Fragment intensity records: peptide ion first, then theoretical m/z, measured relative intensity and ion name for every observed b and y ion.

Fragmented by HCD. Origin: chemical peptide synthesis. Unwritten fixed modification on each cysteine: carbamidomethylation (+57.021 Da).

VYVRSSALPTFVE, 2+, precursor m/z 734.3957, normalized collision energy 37
148.060 23 y1
247.129 28 y2
263.139 8 b2
362.207 1 b3
382.208 2 b7²⁺
394.197 3 y3
438.751 2 b8²⁺
487.277 2 b9²⁺
518.309 7 b4
537.801 1 b10²⁺
592.298 8 y5
605.341 2 b5
692.373 3 b6
763.410 39 b7
876.494 100 b8
1074.594 27 b10
1106.584 1 y10
1205.652 2 y11
1221.663 11 b11

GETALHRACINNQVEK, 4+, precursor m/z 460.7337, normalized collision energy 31
147.113 100 y1
187.071 64 b2
276.155 44 y2
288.119 7 b3
359.156 6 b4
375.224 62 y3
456.898 6 y11³⁺
489.237 7 b13³⁺
498.738 54 b9²⁺
502.745 6 y8²⁺
503.282 6 y4
518.272 7 y13³⁺
551.955 8 y14³⁺
555.280 49 b10²⁺
565.274 15 b15³⁺
612.301 62 b11²⁺
616.314 5 y10²⁺
617.325 17 y5
669.323 40 b12²⁺
684.844 22 y11²⁺
731.368 6 y6
741.386 32 y12²⁺
996.468 5 b9

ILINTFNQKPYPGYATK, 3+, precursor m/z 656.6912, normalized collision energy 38
147.113 16 y1
227.175 55 b2
248.160 24 y2
319.198 18 y3
482.261 8 y4
512.777 1 y9²⁺
539.282 7 y5
633.828 2 y11²⁺
636.335 100 y6
707.362 2 y12²⁺
757.886 1 y13²⁺
799.398 9 y7
814.907 3 y14²⁺
871.449 1 y15²⁺
896.451 51 y8
1024.546 10 y9
1152.605 2 y10
1266.648 4 y11
1413.716 2 y12